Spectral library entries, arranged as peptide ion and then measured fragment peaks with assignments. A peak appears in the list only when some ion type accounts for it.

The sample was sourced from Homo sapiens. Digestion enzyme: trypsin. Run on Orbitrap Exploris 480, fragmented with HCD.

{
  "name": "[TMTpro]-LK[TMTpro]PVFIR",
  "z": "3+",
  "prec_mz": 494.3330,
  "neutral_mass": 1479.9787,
  "mz": [112.087, 120.081, 157.109, 158.092, 175.119, 271.177, 305.215, 344.197, 418.248, 418.299, 425.804, 523.866, 597.397, 631.393],
  "intensity": [13.77, 72.81, 5.25, 16.74, 100.00, 9.98, 79.91, 8.08, 7.73, 24.54, 52.03, 10.78, 6.29, 20.49],
  "label": ["immonium R-NH3", "immonium F", "y(1)-H2O", "y(1)-NH3", "y(1)", "y(2)-NH3", "cleaved tag", "int(PVF)", "y(3)-NH3", "b(1)", "b(2)++", "b(4)++", "b(5)++", "y(5)"]
}
Assignment confidence: 98%